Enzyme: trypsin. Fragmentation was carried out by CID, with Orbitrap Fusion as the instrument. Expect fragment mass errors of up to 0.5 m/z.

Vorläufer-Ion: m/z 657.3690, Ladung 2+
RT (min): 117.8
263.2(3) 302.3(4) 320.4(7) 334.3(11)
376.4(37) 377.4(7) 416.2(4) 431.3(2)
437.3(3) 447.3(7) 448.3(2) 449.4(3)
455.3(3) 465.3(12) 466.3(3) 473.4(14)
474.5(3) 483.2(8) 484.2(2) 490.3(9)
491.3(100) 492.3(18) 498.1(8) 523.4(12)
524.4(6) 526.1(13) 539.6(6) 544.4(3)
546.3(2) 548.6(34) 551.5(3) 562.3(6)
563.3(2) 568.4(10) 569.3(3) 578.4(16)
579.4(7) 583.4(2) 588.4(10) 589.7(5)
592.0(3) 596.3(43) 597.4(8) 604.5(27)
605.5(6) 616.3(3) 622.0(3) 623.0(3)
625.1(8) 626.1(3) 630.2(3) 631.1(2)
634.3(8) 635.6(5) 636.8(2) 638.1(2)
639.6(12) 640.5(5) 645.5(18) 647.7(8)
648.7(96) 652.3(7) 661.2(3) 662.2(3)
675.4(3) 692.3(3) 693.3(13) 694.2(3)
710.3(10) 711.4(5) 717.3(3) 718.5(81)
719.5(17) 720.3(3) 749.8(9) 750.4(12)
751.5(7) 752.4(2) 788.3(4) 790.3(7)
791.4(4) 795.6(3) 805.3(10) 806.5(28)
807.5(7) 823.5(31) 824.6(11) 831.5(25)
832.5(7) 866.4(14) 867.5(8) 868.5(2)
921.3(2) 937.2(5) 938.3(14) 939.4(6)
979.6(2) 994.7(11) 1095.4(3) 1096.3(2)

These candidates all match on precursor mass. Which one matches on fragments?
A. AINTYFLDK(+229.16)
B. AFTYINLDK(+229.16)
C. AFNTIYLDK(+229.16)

(B)
The matched b and y ions number 9 for A, 17 for B and 9 for C.

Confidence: 99%
Fragment matches: [(491.3, "y2"), (648.7, "precursor-H2O 2+"), (718.5, "y4"), (596.3, "b5"), (376.4, "y1"), (548.6, "y7 2+"), (823.5, "b7"), (806.5, "b7-NH3"), (604.5, "y3"), (831.5, "y5"), (492.3, "y2 iso1"), (719.5, "y4 iso1"), (578.4, "b5-H2O"), (473.4, "y2-H2O"), (938.3, "b8"), (693.3, "b6-NH3"), (465.3, "b4-H2O"), (824.6, "b7 iso1"), (994.7, "y6"), (710.3, "b6"), (568.4, "a5"), (597.4, "b5 iso1"), (483.2, "b4"), (498.1, "y6 2+"), (832.5, "y5 iso1"), (807.5, "b7-NH3 iso1"), (579.4, "b5-H2O iso1"), (377.4, "y1 iso1"), (605.5, "y3 iso1"), (939.4, "b8 iso1"), (711.4, "b6 iso1"), (692.3, "b6-H2O"), (466.3, "b4-H2O iso1"), (455.3, "a4"), (474.5, "y2-H2O iso1"), (694.2, "b6-NH3 iso1"), (484.2, "b4 iso1")]